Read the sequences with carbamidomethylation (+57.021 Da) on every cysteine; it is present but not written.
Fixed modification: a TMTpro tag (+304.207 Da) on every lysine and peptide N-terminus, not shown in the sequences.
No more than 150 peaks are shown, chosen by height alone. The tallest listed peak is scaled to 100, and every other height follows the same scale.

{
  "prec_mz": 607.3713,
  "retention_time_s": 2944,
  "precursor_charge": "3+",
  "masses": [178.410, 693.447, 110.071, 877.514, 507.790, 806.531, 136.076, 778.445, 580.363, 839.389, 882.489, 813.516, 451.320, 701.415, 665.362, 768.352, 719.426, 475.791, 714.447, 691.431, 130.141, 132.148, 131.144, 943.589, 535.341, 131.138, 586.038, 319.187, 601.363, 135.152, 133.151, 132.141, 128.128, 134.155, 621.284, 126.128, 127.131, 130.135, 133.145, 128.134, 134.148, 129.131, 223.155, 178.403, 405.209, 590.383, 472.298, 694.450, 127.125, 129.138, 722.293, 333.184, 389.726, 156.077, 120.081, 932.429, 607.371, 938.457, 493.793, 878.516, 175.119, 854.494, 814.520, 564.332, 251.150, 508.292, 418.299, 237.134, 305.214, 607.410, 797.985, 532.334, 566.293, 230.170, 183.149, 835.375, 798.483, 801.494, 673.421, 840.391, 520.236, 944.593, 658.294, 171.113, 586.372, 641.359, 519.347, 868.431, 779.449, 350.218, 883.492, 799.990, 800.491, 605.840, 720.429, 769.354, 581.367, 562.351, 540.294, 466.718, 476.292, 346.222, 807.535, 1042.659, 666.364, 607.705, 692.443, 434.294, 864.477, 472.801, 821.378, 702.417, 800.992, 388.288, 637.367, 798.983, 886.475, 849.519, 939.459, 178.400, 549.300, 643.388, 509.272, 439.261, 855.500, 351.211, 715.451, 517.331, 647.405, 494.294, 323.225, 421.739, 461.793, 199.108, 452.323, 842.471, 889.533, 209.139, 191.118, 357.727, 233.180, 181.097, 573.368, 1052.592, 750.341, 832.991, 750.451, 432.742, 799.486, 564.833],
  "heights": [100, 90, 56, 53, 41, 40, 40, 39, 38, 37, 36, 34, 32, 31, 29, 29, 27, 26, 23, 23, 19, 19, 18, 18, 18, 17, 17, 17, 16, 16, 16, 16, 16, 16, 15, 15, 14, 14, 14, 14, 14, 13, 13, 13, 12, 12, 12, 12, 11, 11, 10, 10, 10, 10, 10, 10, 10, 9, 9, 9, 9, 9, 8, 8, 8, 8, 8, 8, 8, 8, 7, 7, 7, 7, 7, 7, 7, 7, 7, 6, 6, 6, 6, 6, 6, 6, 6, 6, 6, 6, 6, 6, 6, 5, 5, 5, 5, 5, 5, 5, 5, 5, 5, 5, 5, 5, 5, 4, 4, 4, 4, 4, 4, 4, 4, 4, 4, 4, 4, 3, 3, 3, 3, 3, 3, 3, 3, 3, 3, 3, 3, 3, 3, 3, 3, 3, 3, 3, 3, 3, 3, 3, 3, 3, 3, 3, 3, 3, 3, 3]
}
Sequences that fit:
1. GM[+15.9949]GVIVHIIEK (high)
PTMs: oxidation on M2
Molecular formula: C70[13C]14H144N16[15N]4O21S
Theoretical neutral mass: 1819.0887 Da
Explained intensity: 53%
Backbone bonds with an ion: 9 of 10
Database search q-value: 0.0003
Protein match: Proteasome subunit beta type-3 (PSMB3, P49720)
Neutral mass: 1819.092 Da
Termini: one end was not made by the enzyme
Assignments: 451.320 = y1; 580.363 = y2; 693.447 = y3; 806.531 = y4; 943.589 = y5; 472.298 = y5 2+; 1042.659 = y6; 509.272 = b2; 566.293 = b3; 665.362 = b4; 778.445 = b5; 877.514 = b6; 507.790 = b7 2+; 564.332 = b8 2+; 434.294 = y1-NH3; 562.351 = y2-H2O; 714.447 = b5-CH4SO; 813.516 = b6-CH4SO; 637.367 = a4; 750.451 = a5; 849.519 = a6; 586.038 = precursor-CH4SO 3+; 601.363 = precursor-H2O 3+; 607.371 = precursor 3+; 350.218 = internal IVH; 110.071 = imm H; 305.214 = whole tag; 126.128 = reporter; 127.125 = reporter; 127.131 = reporter; 128.128 = reporter; 128.134 = reporter; 129.131 = reporter; 129.138 = reporter; 130.135 = reporter; 130.141 = reporter; 131.138 = reporter; 131.144 = reporter; 132.141 = reporter; 132.148 = reporter; 133.145 = reporter; 133.151 = reporter; 134.148 = reporter; 134.155 = reporter; 135.152 = reporter; 452.323 = y1 13C; 472.801 = y5 2+ 13C; 508.292 = b7 2+ 13C; 564.833 = b8 2+ 13C; 581.367 = y2 13C; 586.372 = precursor-CH4SO 3+ 13C; 607.705 = precursor 3+ 13C; 666.364 = b4 13C; 694.450 = y3 13C; 715.451 = b5-CH4SO 13C; 779.449 = b5 13C; 807.535 = y4 13C; 814.520 = b6-CH4SO 13C; 878.516 = b6 13C; 944.593 = y5 13C

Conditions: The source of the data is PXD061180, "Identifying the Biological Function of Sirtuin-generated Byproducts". The material is from Homo sapiens. The sample: strain: HCT116; material: cell lysate; extract: soluble fraction after 48-58 °C heat gradient; multiplexed treatments: water control, O-acetyl-ADP-ribose, ADP-ribose, nicotinamide, NAD, AMP (1 mM each). The digesting enzyme was trypsin. Instrument used: Orbitrap Fusion Lumos. Fragmentation used: HCD.